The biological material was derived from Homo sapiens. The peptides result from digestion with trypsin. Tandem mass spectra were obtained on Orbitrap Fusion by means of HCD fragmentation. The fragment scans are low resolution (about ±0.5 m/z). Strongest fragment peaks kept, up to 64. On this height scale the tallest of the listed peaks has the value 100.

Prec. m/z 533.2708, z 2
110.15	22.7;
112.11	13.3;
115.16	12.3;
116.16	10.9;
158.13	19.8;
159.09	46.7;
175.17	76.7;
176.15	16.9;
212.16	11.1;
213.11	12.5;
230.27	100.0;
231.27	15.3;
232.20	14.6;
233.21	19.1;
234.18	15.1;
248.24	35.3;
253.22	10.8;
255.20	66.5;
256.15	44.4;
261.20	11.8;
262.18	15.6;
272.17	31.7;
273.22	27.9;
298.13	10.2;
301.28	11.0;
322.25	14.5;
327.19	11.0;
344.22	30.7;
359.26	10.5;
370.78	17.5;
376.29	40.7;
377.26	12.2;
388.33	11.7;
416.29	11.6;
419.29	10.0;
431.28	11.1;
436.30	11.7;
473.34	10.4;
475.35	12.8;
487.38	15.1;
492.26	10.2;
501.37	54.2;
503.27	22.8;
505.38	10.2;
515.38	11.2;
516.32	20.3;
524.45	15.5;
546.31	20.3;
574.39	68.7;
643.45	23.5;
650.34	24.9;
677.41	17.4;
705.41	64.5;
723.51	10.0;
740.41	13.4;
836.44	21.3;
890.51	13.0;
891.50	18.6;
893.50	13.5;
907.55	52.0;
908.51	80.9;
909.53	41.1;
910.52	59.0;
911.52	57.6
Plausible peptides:
1) [+229.1629]-GESAMWR: 0.90
Precursor error: -0.5 ppm
Matched intensity: 29%
Backbone bonds with an ion: 5 of 6
Protein: Golgin subfamily A member 2 (GOLGA2, Q08379)
Taxon: Homo sapiens
Precursor neutral mass: 1064.527 Da
Order not fixed by the main ion series: G1-E2
Annotation: y1-NH3 (158.13), Imm-W (159.09), y1 (175.17), y2-NH3 (344.22), a2 (388.33), b2 (416.29), a3 (475.35), y3 (492.26), b3 (503.27), parent-H2O^2+ (524.45), y4-NH3 or a4 (546.31), b4 (574.39), y5 (650.34), a5 (677.41), b5 (705.41), b6 (891.50)